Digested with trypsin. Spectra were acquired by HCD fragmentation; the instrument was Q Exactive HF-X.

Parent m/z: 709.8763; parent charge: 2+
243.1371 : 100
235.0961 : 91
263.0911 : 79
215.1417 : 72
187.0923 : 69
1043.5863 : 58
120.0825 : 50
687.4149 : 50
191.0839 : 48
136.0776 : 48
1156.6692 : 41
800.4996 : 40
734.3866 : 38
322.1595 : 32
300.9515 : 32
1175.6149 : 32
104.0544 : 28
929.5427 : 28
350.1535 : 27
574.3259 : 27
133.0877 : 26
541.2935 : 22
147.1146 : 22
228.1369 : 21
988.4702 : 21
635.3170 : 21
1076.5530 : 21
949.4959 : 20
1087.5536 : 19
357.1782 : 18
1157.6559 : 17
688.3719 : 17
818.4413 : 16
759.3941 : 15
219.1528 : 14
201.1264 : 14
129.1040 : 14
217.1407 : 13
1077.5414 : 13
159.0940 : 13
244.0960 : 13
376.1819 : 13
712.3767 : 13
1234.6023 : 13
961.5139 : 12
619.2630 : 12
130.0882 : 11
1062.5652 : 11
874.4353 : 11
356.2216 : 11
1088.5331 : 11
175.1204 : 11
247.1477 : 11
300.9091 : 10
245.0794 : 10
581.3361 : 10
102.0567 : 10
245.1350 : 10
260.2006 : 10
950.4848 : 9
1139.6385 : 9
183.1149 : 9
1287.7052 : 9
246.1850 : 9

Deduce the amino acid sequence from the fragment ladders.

Precursor: m/z 709.8763; charge: 2+; neutral mass: 1417.738 Da.

y ladder from the C-terminus, baseline water + proton = 19.018:
y1 147.1146: +128.0968 = K
y2 260.2006: +113.0860 = L/I
y(n) 574.3259: +314.1253 = perhaps Q + W (order unknown)
y(n) 687.4149: +113.0890 = L/I
y(n) 800.4996: +113.0847 = L/I
y(n) 929.5427: +129.0431 = E
y(n) 1043.5863: +114.0436 = N
y(n) 1156.6692: +113.0829 = L/I
y(n) 1287.7052: +131.0360 = M
Delta (MH+ - last y): 131.04 = M

b series, read from the N-terminus, starting from a proton (1.007):
b2 263.0911: +262.0838 = perhaps D + F, or M + M (order unknown)
b3 376.1819: +113.0908 = L/I
b5 619.2630: +243.0811 = perhaps D + Q, or E + N, or G + W (order unknown)
b(n) 1088.5331: +469.2701 = a stretch that the mass alone does not identify
Going from the last b ion to the whole peptide (MH+ minus water): 312.20 = perhaps R + R

The complement of y 574.3259 lies 243.11 from b 1088.5331: perhaps D + K, or G + W (order unknown)
The complement of y 260.2006 lies 71.02 from b 1088.5331: A

Partial sequence: MMLNELL[243.11]ALK. Read L as L or I.

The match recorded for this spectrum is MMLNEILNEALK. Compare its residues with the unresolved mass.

NE accounts for the 243.11 gap (calc. 243.086).
Calculated mass 1417.731 Da; observed 1417.738 Da.

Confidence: very likely, 90%
Identified fragments: 235.0961: a2, 263.0911: b2, 1043.5863: y9, 687.4149: y6, 1156.6692: y10, 800.4996: y7, 104.0544: M immonium, 929.5427: y8, 574.3259: y5, 147.1146: y1, 357.1782: internal LNE, 129.1040: y1-H2O, 376.1819: b3, 619.2630: b5, 130.0882: y1-NH3, 356.2216: internal EIL, 1088.5331: b9, 245.0794: b2-H2O, 102.0567: E immonium, 260.2006: y2, 1139.6385: y10-NH3, 1287.7052: y11
Probably mixed in: IEVDNIVMEEVK [z=2] - 243.1371: b2, 246.1850: y2, 635.3170: y5, 734.3866: y6, 961.5139: y8, 1175.6149: y10